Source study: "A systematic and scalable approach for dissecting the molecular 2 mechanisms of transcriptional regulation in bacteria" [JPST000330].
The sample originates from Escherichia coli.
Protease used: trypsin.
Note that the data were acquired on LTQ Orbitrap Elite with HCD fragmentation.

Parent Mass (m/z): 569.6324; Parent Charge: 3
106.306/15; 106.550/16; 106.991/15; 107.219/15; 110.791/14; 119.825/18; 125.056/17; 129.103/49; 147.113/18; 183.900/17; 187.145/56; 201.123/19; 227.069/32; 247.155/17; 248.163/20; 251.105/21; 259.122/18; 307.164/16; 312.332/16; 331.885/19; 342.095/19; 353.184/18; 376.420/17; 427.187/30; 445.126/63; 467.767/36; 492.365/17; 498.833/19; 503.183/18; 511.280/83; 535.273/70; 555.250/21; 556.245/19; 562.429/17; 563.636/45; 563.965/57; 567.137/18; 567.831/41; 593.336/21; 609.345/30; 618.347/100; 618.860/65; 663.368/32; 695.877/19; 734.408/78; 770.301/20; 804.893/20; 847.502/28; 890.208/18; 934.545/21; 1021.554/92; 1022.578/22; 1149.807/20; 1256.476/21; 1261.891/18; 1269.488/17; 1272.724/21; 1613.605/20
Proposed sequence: QDDLTISSLAKGETTK (high)
Modified residues: none
Elemental formula: C71H123N19O29
Precursor mass error: +1.1 ppm
Explained intensity: 51%
Bonds covered: 10 of 15
Observed mass: 1705.875 Da
Termini: one end was not made by the enzyme
Order not fixed by the main ion series: Q1-L4, G12-T14
Marked peaks: 129.103 = y1-H2O; 147.113 = y1; 201.123 = int. IS; 227.069 = b2-NH3; 248.163 = y2; 342.095 = b3-NH3; 467.767 = y9^2; 511.280 = y10^2; 535.273 = y5; 555.250 = b5-H2O; 563.636 = prec-H2O^3; 563.965 = prec-NH3^3; 567.831 = y11^2; 609.345 = y12-H2O^2; 618.347 = y12^2; 663.368 = y6; 734.408 = y7; 847.502 = y8; 1021.554 = y10